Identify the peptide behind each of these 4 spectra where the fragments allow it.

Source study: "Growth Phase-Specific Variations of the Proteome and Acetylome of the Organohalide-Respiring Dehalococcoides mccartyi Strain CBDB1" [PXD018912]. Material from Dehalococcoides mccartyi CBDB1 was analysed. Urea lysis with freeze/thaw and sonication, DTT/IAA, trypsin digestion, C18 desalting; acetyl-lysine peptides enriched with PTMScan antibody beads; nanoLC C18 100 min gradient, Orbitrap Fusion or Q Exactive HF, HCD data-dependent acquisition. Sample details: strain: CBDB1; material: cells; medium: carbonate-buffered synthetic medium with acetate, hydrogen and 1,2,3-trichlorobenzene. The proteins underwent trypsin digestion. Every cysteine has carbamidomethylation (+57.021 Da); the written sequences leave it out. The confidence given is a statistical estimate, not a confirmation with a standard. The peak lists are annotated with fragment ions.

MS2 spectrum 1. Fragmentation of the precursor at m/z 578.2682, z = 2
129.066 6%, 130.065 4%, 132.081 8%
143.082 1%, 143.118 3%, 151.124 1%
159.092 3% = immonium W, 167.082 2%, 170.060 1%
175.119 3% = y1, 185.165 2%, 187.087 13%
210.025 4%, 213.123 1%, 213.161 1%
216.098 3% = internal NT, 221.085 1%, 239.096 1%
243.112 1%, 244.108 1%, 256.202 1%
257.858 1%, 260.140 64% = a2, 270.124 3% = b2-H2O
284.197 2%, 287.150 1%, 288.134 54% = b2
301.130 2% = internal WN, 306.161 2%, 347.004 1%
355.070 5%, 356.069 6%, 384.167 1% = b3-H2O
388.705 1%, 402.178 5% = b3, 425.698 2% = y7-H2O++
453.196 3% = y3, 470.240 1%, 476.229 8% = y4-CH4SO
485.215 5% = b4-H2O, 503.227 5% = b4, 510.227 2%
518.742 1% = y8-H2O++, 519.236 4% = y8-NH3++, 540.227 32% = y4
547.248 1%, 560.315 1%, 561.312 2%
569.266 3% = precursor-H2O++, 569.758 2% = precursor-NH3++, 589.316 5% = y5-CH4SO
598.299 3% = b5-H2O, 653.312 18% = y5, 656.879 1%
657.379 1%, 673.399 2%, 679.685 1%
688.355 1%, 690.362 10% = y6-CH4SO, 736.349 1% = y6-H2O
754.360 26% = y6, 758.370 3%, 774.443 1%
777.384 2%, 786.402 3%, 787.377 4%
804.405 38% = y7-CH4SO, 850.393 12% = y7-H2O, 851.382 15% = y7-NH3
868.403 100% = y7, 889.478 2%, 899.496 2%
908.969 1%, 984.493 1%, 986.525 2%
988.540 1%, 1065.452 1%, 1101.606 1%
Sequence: TWNTISMM(+15.99)R
Reliability: low
Other possibilities: TWNTISM(+15.99)MR [very low]
The site of the modification is ambiguous.
Measured neutral mass: 1154.522 Da

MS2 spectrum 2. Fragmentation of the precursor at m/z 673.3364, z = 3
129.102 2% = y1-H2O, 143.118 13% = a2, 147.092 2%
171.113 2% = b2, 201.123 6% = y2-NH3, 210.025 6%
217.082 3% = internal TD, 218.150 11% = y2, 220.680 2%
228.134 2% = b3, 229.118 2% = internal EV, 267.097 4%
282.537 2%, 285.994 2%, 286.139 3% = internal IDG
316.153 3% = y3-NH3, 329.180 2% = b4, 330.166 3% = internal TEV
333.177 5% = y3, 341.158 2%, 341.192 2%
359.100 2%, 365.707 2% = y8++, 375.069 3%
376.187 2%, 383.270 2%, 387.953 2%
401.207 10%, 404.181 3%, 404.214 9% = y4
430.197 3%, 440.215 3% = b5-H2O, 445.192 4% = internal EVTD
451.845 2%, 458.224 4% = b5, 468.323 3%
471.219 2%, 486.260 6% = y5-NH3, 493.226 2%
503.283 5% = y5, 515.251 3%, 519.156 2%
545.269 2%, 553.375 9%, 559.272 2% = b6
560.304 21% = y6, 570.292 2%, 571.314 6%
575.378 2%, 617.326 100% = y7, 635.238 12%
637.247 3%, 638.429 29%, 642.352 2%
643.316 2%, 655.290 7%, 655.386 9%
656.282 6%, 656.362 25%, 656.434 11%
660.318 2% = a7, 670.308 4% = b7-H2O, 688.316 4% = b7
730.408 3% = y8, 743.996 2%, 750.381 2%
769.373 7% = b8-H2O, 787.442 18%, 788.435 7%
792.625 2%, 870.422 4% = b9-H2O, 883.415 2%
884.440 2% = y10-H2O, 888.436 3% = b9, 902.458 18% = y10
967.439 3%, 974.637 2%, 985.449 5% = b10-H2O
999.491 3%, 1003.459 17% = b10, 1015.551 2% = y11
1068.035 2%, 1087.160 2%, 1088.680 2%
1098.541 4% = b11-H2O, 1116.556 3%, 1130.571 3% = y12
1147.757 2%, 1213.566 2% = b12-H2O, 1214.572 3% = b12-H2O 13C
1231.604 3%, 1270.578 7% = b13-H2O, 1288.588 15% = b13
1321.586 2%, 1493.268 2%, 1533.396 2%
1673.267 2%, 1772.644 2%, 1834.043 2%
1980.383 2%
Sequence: GIGTETEVTDIDGIGGVADAK
Reliability: very high
Other possibilities: none
PTMs: none
Intensity explained: 55%
Measured neutral mass: 2016.987 Da
Residues the ladder does not order: G1-I2, V8-T9, D12-G13, A20-K21

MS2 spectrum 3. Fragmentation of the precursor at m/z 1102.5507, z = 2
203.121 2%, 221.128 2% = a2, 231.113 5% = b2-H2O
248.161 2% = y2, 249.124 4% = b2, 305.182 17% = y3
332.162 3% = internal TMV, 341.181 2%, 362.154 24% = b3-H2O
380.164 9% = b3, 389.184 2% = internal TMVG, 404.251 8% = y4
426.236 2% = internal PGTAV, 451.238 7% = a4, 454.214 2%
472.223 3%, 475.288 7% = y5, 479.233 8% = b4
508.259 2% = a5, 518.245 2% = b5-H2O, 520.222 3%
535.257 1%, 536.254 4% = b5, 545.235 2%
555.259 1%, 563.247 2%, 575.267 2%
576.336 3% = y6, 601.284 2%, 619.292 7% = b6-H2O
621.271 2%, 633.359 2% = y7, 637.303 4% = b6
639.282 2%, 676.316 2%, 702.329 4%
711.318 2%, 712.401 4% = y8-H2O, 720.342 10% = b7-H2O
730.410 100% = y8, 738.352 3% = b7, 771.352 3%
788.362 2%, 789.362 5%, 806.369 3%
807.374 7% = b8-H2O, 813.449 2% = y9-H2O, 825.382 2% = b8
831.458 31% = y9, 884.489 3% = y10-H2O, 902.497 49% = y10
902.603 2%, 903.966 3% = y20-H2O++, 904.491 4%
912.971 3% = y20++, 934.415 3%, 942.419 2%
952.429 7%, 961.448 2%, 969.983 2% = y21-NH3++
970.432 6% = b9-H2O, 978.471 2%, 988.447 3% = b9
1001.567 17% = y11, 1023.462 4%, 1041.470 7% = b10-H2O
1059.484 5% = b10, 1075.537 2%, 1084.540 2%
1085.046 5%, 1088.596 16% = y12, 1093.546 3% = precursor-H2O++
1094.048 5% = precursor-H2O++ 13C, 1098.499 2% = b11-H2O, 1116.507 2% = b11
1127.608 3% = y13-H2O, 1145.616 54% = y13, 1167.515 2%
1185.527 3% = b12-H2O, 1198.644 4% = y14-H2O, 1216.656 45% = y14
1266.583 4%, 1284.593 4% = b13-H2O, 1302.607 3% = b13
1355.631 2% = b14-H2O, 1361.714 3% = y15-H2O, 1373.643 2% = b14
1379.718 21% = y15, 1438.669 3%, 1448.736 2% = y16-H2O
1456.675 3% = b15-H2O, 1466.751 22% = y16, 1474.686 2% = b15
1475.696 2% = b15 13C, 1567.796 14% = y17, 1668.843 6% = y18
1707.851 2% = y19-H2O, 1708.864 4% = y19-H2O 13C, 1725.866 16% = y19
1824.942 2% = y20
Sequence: FTMVGTTSYAGSVATPGTAVGTK
Reliability: very high
Other possibilities: none
PTMs: none
Intensity explained: 88%
Measured neutral mass: 2203.087 Da
Residues the ladder does not order: F1-T2, T22-K23

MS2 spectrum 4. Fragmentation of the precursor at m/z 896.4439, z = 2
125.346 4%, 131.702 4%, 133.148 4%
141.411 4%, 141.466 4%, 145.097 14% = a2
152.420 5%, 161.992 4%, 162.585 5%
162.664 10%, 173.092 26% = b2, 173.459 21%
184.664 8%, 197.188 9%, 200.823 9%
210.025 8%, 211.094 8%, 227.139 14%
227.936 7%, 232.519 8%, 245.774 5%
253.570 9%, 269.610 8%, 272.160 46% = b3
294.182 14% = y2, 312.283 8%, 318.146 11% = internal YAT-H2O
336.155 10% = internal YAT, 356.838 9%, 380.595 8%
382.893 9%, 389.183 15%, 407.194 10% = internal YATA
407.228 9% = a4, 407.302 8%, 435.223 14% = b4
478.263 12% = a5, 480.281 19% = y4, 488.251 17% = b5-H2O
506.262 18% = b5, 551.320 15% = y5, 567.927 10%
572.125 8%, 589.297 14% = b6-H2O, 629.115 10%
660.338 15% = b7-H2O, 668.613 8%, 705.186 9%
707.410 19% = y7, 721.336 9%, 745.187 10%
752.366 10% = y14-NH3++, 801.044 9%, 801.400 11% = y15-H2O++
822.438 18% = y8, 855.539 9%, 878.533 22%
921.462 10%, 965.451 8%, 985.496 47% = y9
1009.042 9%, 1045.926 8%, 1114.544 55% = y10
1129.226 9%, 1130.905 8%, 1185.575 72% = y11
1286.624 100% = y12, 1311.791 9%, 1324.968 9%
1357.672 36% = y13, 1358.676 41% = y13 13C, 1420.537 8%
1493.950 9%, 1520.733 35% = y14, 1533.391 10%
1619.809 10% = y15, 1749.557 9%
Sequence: TAVYATAEYDGVASVFK
Reliability: very high
Other possibilities: none
PTMs: none
Intensity explained: 63%
Measured neutral mass: 1790.873 Da
Residues the ladder does not order: T1-A2, G11-V12, S14-V15, F16-K17